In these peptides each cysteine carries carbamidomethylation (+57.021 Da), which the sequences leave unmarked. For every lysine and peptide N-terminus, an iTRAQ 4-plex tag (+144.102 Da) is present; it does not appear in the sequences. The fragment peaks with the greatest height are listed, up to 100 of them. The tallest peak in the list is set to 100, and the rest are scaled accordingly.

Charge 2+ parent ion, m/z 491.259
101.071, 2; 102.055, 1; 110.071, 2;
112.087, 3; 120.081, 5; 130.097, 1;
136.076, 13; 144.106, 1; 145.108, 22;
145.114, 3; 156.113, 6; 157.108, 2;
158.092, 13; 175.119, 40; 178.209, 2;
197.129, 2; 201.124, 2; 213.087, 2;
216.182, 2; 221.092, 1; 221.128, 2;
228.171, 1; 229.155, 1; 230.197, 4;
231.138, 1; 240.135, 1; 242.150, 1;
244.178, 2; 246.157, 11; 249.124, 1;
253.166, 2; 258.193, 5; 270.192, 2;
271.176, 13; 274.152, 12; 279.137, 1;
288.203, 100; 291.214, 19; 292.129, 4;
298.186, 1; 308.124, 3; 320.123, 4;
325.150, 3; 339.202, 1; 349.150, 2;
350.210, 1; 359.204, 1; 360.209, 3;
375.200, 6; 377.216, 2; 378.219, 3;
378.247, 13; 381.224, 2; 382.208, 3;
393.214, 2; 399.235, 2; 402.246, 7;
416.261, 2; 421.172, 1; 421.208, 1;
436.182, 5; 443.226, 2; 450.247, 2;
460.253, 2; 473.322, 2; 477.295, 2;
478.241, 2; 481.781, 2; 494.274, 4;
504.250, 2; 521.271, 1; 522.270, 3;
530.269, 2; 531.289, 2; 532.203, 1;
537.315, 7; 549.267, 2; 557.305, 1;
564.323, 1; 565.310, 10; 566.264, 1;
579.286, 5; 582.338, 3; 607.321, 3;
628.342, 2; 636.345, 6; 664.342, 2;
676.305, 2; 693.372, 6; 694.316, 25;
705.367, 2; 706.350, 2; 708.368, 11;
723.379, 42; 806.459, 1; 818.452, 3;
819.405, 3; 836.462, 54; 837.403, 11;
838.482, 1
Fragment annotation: 175.119 y1 +R, 288.203 y2 +L, 460.253 y4 +GD, 607.321 y5 +F, 708.368 y6 +T, 274.152 b1 +E, 375.200 b2 +T, 522.270 b3 +F, 579.286 b4 +G, 694.316 b5 +D, 157.108 y1-H2O, 158.092 y1-NH3, 270.192 y2-H2O, 271.176 y2-NH3, 443.226 y4-NH3, 676.305 b5-H2O, 246.157 a1, 494.274 a3, 221.128 internal TF-CO, 249.124 internal TF, 320.123 internal FGD, 421.172 internal TFGD, 102.055 immonium E, 112.087 immonium R-NH3, 120.081 immonium F, 145.108 whole tag
Top hit: ETFGDLR
Conf.: firm, 99%
Modifications: only the fixed ones; Explained intensity: 48%; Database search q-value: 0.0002; Source protein: Beta-galactosidase (Gm1110, Q0Q237); Residues the ladder does not order: none

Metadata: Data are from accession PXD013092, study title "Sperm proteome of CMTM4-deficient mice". Sample: Mus musculus. Sample details: material: sperm; itraq mix: Cmtm4 knockout and wild type. enzyme=trypsin. Instrument = Q Exactive.